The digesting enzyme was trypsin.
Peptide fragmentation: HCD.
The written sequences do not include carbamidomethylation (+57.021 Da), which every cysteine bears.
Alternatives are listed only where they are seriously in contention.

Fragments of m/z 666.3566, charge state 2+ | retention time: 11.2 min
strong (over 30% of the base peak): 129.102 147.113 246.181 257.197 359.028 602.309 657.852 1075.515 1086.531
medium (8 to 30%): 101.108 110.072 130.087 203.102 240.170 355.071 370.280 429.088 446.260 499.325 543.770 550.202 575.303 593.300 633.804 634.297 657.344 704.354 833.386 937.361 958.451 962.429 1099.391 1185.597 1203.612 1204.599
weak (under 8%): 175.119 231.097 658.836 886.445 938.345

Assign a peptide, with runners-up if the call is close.
  KKLEEEEAEVK - very strong, 99%

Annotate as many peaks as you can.
y1 +K at 147.113, y2 +V at 246.181, y4 +AE at 446.260, y5 +E at 575.303, y7 +EE at 833.386, y8 +E at 962.429, y9 +L at 1075.515, y10 +K at 1203.612, y10 2+ at 602.309, b2 +KK at 257.197, b3 +L at 370.280, b4 +E at 499.325, b7 +EEE at 886.445, b9 +AE at 1086.531, b9 2+ at 543.770, b10 +V at 1185.597, b10 2+ at 593.300, y1-H2O at 129.102, y1-NH3 at 130.087, b2-NH3 at 240.170, a1 at 101.108, precursor-H2O 2+ at 657.344

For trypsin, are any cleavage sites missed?
2, on the C-terminal side of K1 and K2.

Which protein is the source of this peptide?
Bromodomain-containing protein 8 (BRD8, Q9H0E9), residues 149 to 159.

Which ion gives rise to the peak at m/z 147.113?
m/z 147.113 is due to y1, that is, the last residue (K), charge 1+.

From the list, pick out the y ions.
y1, y2, y4, y5, y7, y8, y9 and y10.